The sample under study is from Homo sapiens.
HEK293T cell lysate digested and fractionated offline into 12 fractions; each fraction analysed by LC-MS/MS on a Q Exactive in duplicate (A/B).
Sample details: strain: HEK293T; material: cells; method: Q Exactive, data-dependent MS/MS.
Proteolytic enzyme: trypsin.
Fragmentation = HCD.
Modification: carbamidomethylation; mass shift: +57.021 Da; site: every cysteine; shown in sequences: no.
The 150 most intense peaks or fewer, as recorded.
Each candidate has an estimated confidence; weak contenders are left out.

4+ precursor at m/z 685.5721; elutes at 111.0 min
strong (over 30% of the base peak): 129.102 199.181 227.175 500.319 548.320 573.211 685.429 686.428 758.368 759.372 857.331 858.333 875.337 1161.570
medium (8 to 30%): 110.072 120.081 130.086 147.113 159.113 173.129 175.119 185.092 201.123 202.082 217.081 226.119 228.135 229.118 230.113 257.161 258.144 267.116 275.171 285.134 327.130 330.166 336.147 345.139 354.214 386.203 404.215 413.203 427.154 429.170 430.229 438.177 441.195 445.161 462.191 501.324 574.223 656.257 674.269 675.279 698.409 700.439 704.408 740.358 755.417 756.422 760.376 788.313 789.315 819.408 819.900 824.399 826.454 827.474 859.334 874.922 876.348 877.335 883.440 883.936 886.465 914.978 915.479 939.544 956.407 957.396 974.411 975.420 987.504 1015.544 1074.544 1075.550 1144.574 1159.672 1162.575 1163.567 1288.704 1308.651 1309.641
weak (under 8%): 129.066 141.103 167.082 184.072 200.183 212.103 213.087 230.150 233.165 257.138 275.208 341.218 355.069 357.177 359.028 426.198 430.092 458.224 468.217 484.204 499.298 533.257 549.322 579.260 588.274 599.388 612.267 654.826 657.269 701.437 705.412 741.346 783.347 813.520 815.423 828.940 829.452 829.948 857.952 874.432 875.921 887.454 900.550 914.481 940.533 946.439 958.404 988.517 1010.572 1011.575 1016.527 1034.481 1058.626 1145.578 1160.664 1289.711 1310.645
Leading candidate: HFCQTNSVQTDLFSSTKPQEEQK 0.99
PTMs: only the fixed ones; Explained intensity: 50%; Cleavages seen: 17 of 22; Organism: Homo sapiens; Observed mass: 2738.259 Da; Order taken from the database: H1-F2, Q4-T5, T10-L12, P18-Q19
Ion assignments: 110.072 immonium H, 120.081 immonium F, 129.102 y1-H2O, 130.086 y1-NH3, 147.113 y1, 184.072 int NS-H2O, 201.123 int DL-CO, 202.082 int NS, 212.103 int QT-H2O, 217.081 int TD, 226.119 int PQ, 228.135 int VQ, 229.118 int DL, 230.113 int QT, 230.150 int TK, 257.138 a2, 257.161 y2-H2O, 258.144 y2-NH3, 275.171 y2, 285.134 b2, 327.130 int QTD-H2O, 330.166 int TDL, 345.139 int QTD, 354.214 int KPQ, 386.203 y3-H2O, 404.215 y3, 427.154 b3-H2O, 429.170 b7-H2O²⁺, 438.177 b7²⁺, 445.161 b3, 458.224 int QTDL, 484.204 int PQEE, 533.257 y4, 612.267 int PQEEQ, 654.826 y11²⁺, 656.257 b5-H2O, 674.269 b5, 740.358 y6-H2O, 741.346 y6-NH3, 758.368 y6, 759.372 y6 isotope, 760.376 y6 2nd isotope, 788.313 b6, 789.315 b6 isotope, 819.408 y14²⁺, 857.331 b7-H2O, 858.333 b7-H2O isotope, 859.334 b7-H2O 2nd isotope, 874.432 y15-H2O²⁺, 874.922 y15-NH3²⁺, 875.337 b7, 876.348 b7 isotope, 883.440 y15²⁺, 883.936 y15²⁺ isotope, 886.465 y7, 956.407 b8-H2O, 957.396 b8-NH3, 958.404 b8-NH3 isotope, 974.411 b8, 975.420 b8 isotope, 987.504 y8, 1074.544 y9, 1075.550 y9 isotope, 1161.570 y10, 1162.575 y10 isotope, 1308.651 y11